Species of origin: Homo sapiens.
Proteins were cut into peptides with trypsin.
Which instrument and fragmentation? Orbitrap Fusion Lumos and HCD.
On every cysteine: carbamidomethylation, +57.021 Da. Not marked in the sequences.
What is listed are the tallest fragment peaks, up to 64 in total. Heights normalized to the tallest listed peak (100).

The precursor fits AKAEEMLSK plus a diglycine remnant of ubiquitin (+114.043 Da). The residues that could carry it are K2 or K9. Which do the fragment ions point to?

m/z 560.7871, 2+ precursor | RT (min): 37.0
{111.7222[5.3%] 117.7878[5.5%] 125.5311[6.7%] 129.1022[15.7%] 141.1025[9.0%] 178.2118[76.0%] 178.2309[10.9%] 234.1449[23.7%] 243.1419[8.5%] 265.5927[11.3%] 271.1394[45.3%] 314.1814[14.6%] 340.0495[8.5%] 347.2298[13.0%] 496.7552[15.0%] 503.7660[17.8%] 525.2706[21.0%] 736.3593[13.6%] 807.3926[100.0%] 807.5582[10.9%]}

The modified residue is K2: AK(+114.04)AEEMLSK. Modification at K2 explains y2 at 234.1449, b2 at 314.1814 and y7 at 807.3926; modification at K9 does not.

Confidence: high, 99%
Marked peaks:
y7	807.39
y2	234.14
y8(2+)	525.27
y1-H2O	129.10
b2	314.18
y6	736.36
y3	347.23